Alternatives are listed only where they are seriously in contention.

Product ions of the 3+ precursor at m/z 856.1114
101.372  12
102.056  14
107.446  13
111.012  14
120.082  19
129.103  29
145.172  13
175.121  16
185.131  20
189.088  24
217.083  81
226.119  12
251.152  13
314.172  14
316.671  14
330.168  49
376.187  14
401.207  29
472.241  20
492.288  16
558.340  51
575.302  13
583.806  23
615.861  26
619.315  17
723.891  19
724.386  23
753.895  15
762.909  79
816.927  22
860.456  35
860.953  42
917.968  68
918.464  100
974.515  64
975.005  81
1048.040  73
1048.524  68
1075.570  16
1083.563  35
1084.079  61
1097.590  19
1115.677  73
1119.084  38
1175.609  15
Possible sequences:
* SELAAFIDSWTDDPNGVKKAFVR (prob. 99%)
PTMs: none; Molecular formula: C116H176N30O36; Monoisotopic mass: 2565.2864 Da; Intensity explained: 67%; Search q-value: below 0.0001; Observed mass: 2565.312 Da; Order taken from the database: S1-E2, T11-D12, P14-K19, A20-V22
Matched peaks:
immonium E	102.056
immonium F	120.082
y1	175.121
internal-LA	185.131
a2	189.088
b2	217.083
internal-ELA	314.172
b3	330.168
internal-FID	376.187
b4	401.207
b5	472.241
y4	492.288
y10++	558.340
y11++	615.861
b6	619.315
y13++	723.891
y13++ isotope	724.386
y14++	816.927
y15++	860.456
y15++ isotope	860.953
y16++	917.968
y16++ isotope	918.464
y17++	974.515
y18++	1048.040
y19++	1083.563
y10	1115.677
y20++	1119.084
y21++	1175.609

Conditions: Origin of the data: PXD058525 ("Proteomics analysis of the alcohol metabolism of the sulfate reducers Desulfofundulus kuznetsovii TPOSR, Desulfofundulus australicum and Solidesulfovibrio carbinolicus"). The sample: material: cells; genotype: wild type; treatment: electron donor: ethanol; dose: 20 mM; medium: sulfate basal medium with cobalt and vitamin B12; time: mid-exponential phase. The protease used was trypsin. Instrument = Orbitrap Exploris 480; fragmentation = HCD.